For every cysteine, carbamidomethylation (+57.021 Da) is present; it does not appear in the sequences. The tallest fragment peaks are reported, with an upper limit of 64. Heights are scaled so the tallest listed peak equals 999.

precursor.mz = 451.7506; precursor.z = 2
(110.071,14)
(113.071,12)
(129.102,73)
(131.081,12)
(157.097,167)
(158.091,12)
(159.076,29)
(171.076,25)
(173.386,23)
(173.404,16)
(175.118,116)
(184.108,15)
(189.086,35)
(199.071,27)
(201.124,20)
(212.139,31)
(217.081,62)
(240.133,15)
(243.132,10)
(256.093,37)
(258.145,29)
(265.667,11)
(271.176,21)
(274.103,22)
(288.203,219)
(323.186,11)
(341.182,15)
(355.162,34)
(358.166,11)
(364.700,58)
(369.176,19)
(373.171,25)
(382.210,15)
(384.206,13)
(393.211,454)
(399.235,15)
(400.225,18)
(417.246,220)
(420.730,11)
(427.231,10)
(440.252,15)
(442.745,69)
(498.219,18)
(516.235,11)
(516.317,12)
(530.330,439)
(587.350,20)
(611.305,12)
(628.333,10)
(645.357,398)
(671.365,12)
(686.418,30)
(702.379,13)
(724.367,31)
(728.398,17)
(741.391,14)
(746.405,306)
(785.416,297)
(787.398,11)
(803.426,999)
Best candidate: VGTDIELR [secure, 99%]
PTMs: none | Molecular formula: C38H67N11O14 | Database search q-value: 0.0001 | Protein: Riboflavin biosynthesis protein RibD (ribD2, A0A0D8FST3) | Location: 317-324 | Taxon: Ferrimicrobium acidiphilum | Precursor neutral mass: 901.487 Da
Peaks accounted for: 129.102 a2 | 131.081 int. GT-CO | 157.097 b2 | 158.091 y1-NH3 | 159.076 int. GT | 175.118 y1 | 189.086 int. TD-CO | 199.071 int. TD-H2O | 217.081 int. TD | 240.133 b3-H2O | 243.132 int. IE | 256.093 int. GTD-H2O | 258.145 b3 | 265.667 y4²⁺ | 271.176 y2-NH3 | 274.103 int. GTD | 288.203 y2 | 323.186 y5²⁺ | 355.162 b4-H2O | 364.700 y6-H2O²⁺ | 373.171 b4 | 393.211 y7-H2O²⁺ | 399.235 y3-H2O | 417.246 y3 | 442.745 precursor-H2O²⁺ | 530.330 y4 | 628.333 y5-NH3 | 645.357 y5 | 728.398 y6-H2O | 746.405 y6 | 785.416 y7-H2O | 803.426 y7

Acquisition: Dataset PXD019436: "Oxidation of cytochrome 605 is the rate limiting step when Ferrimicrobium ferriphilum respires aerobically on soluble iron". The biological source of the sample is Ferrimicrobium acidiphilum DSM 19497. The sample: run type: fraction series; strain: DSM 19497; material: cells; fraction: basic reverse phase fraction 04. Proteins were proteolysed with trypsin. Fragmentation: HCD; instrument: Orbitrap Fusion.